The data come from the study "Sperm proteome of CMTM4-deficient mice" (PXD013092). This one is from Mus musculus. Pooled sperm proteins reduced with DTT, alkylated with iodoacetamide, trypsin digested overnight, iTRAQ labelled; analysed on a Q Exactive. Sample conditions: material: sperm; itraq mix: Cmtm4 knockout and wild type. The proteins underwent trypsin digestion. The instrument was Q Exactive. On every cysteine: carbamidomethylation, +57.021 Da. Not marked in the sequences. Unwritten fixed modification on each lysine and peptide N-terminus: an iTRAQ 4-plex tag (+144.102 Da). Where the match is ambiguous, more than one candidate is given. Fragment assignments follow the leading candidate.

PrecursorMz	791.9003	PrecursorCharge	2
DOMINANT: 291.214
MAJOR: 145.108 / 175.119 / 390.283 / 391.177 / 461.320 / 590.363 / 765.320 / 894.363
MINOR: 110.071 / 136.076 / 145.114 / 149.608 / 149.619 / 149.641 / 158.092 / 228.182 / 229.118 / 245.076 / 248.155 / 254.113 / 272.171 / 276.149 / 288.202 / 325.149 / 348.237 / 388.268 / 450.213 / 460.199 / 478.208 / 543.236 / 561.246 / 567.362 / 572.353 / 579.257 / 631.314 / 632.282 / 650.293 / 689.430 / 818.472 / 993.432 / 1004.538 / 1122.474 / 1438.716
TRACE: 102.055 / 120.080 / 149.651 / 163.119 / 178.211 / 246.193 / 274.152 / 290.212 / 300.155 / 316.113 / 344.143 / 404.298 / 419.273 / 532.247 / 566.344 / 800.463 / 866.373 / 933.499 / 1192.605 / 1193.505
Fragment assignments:
ion	m/z
y1 +K	291.214
y2 +V	390.283
y3 +A	461.320
y4 +E	590.363
y5 +V	689.430
y6 +E	818.472
y7 +N[Deamidated]	933.499
y8 +A	1004.538
b1 +M	276.149
b2 +D	391.177
b3 +S	478.208
b4 +T	579.257
b5 +A	650.293
b6 +N[Deamidated]	765.320
b7 +E	894.363
b8 +V	993.432
b9 +E	1122.474
b10 +A	1193.505
y4-H2O	572.353
y6-H2O	800.463
b3-H2O	460.199
b4-H2O	561.246
b5-H2O	632.282
a1	248.155
a3	450.213
a7	866.373
internal-EV	229.118
internal-N[Deamidated]E	245.076
internal-VEA	300.155
internal-AN[Deamidated]E	316.113
internal-N[Deamidated]EV	344.143
immonium E	102.055
whole tag	145.108
Hits: {"MDSTAN[Deamidated]EVEAVK": 0.99}
Modifications: deamidation on N6; Calculated mass: 1581.7800 Da; Error: +3.8 ppm; Bond coverage: 11 of 11; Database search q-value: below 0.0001; Source protein: Protein disulfide-isomerase (P4hb, P09103); Position in protein: 427-438; Protein's organism: Mus musculus; Measured neutral mass: 1581.786 Da; Residues the ladder does not order: none